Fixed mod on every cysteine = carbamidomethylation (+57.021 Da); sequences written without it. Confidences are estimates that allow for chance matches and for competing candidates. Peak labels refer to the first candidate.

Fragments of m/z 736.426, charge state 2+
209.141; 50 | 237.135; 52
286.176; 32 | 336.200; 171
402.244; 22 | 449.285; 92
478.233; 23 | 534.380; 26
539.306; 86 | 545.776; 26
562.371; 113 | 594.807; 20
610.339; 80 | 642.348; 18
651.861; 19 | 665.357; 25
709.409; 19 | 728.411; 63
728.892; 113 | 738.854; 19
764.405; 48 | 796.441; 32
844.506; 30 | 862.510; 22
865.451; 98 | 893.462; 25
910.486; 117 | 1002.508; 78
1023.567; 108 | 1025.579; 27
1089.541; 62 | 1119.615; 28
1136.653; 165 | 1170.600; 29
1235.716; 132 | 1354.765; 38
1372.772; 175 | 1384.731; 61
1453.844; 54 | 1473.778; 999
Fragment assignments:
209.141	a2
237.135	b2
336.200	b3
402.244	y3
449.285	b4
539.306	y4
562.371	b5
610.339	y5
709.409	y6
796.441	y7
844.506	b8-H2O
862.510	b8
893.462	y8-NH3
910.486	y8
1023.567	y9
1119.615	y10-NH3
1136.653	y10
1235.716	y11
1354.765	y12-H2O
1372.772	y12
Assignment: VHVILNSVAHVQR
Match confidence: 0.99
Other contenders: none close
Modified residues: none
Molecular formula: C65H110N22O17
Monoisotopic mass: 1470.8419 Da
Cleavages seen: 10 of 12
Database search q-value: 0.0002
From protein: TELO2-interacting protein 1 homolog (Tti1, Q91V83)
Residues whose order the peaks leave open: V11-R13

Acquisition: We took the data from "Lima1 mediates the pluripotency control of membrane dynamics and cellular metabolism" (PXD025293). The sample was sourced from Mus musculus. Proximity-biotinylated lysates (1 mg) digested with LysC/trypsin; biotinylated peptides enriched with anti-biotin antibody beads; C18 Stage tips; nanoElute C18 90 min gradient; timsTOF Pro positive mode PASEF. Sample conditions: treatment: proximity-dependent biotinylation of Lima1 interactors; extract: anti-biotin antibody enrichment of biotinylated peptides. Proteins were digested with trypsin. Note that the instrument was timsTOF Pro. Fragment peaks have been charge-reduced to 1+ wherever their charge could be determined.